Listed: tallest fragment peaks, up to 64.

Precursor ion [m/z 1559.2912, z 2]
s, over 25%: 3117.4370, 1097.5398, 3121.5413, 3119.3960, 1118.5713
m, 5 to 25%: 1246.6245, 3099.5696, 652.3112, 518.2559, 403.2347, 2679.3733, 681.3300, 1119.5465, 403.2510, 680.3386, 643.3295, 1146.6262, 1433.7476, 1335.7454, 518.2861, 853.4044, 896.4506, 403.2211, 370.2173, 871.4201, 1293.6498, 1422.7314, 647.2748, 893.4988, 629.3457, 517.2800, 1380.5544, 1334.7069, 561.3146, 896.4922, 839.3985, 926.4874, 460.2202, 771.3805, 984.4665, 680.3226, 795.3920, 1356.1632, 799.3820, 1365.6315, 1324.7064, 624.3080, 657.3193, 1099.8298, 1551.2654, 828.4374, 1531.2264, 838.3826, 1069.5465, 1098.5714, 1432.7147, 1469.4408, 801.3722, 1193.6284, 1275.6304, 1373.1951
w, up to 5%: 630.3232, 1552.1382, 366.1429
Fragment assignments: 403.2347 (y5), 517.2800 (y6), 680.3386 (y7), 1118.5713 (y11), 1246.6245 (y12), 1432.7147 (y14), 2679.3733 (y27), 652.3112 (b7), 799.3820 (b8), 984.4665 (b10), 1097.5398 (b11), 1293.6498 (b13), 1275.6304 (b13-H2O), 1433.7476 (b15-H2O), 771.3805 (a8), 1069.5465 (a11)
Proposed peptide: AGFYGGVFANIPVASSFSVQPEVLYNGAGAK
Conf.: fairly confident
Modifications: none; Calculated monoisotopic mass: 3116.5607 Da; Precursor error: +2.3 ppm; Matched intensity: 33%; Bonds covered: 12 of 30; Residues whose order the peaks leave open: A1-Y4, G5-V7, A9-N10, P12-V13, A14-F17, S18-V19, P21-L24, G27-K31

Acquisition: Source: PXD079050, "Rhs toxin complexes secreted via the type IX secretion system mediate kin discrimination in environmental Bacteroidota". Sample: Chryseobacterium nematophagum. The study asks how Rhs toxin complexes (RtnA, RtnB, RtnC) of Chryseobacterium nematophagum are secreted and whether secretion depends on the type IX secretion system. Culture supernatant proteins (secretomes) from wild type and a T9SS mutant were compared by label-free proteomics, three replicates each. Protein digestion was performed with trypsin. MS instrument: timsTOF HT.